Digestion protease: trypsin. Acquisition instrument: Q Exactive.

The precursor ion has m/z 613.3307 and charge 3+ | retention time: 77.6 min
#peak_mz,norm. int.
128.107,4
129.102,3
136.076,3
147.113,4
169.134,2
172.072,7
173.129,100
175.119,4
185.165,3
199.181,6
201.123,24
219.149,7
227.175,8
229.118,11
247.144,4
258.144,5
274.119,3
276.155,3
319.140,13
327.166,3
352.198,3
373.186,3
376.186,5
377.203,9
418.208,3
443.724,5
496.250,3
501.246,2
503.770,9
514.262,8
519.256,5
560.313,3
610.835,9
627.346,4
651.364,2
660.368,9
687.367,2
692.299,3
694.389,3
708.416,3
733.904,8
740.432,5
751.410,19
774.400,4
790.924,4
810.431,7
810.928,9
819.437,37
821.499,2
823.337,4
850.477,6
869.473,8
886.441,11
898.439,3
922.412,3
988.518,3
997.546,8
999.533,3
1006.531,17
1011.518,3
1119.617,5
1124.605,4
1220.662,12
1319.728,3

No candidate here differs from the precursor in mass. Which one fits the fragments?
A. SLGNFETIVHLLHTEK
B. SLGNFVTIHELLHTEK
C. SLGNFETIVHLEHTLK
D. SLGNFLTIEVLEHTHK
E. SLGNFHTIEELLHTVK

Which one? B, SLGNFVTIHELLHTEK. b and y ions matched to peaks: 14 for A, 21 for B, 11 for C, 9 for D and 9 for E.

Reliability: 99%
Identified fragments: [(147.113, "y1"), (276.155, "y2"), (377.203, "y3"), (514.262, "y4"), (627.346, "y5"), (740.432, "y6"), (869.473, "y7"), (1006.531, "y8"), (503.770, "y8++"), (1119.617, "y9"), (560.313, "y9++"), (1220.662, "y10"), (610.835, "y10++"), (1319.728, "y11"), (660.368, "y11++"), (733.904, "y12++"), (790.924, "y13++"), (819.437, "y14++"), (201.123, "b2"), (258.144, "b3"), (519.256, "b5"), (129.102, "y1-H2O"), (496.250, "y4-H2O"), (988.518, "y8-H2O"), (651.364, "y11-H2O++"), (810.431, "y14-H2O++"), (810.928, "y14-NH3++"), (501.246, "b5-H2O"), (173.129, "a2"), (172.072, "internal-GN"), (199.181, "internal-LL-CO"), (219.149, "internal-FV-CO"), (227.175, "internal-LL"), (247.144, "internal-FV"), (319.140, "internal-GNF"), (352.198, "internal-TIH"), (418.208, "internal-GNFV")]